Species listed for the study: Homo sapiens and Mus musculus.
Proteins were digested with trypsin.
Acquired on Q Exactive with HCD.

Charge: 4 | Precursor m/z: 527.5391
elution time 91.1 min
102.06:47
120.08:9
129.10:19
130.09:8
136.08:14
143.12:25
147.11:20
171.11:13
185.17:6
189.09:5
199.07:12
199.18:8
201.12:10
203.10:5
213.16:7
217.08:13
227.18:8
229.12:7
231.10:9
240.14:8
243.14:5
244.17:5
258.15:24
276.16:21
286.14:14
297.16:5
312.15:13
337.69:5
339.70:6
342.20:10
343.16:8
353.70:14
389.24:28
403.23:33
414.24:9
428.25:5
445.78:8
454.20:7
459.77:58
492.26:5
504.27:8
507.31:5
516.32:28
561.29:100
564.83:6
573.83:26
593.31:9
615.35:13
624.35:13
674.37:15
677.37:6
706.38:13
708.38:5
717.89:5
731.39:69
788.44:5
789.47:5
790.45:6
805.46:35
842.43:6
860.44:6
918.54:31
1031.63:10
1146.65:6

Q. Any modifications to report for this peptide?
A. Modifications to report: none.

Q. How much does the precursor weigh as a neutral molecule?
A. It is 2106.127 Da, since (m/z − 1.00728) × 4 gives that value.

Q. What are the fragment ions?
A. 102.06 imm(E); 129.10 y1-18; 130.09 y1-17; 143.12 internal-GL-28; 147.11 y1; 171.11 internal-GL; 185.17 internal-LV-28; 189.09 internal-DT-28; 199.07 internal-DT-18; 199.18 internal-LL-28; 201.12 internal-LD-28; 203.10 internal-TE-28; 213.16 internal-LV; 217.08 internal-DT; 227.18 internal-LL; 229.12 internal-LD; 231.10 internal-TE; 243.14 internal-IE; 258.15 y2-18; 276.16 y2; 286.14 internal-LGD; 297.16 b5^2+; 337.69 y6^2+; 342.20 internal-LLD; 343.16 internal-GLGD; 353.70 b6^2+; 389.24 y3; 403.23 b7^2+; 459.77 b8^2+; 492.26 b4; 504.27 y4; 507.31 b9-18^2+; 516.32 b9^2+; 561.29 y5; 564.83 b10-18^2+; 573.83 b10^2+; 593.31 b5; 615.35 b11-18^2+; 624.35 b11^2+; 674.37 y6; 706.38 b6; 708.38 b13-18^2+; 731.39 y7; 805.46 b7; 842.43 y8-18; 860.44 y8; 918.54 b8; 1031.63 b9; 1146.65 b10

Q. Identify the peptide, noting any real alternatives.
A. KPEHTLVLLDTEGLGDIEK (very high)

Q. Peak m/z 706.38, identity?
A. m/z 706.38 is identified as b6, representing the first 6 residues (KPEHTL), charge 1+.

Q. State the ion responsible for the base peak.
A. m/z 561.29 is identified as y5, representing the last 5 residues (GDIEK), charge 1+.

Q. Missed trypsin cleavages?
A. Zero missed sites.

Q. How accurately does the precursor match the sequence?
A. Calculation gives m/z 527.5375, hence an error of +3.1 ppm.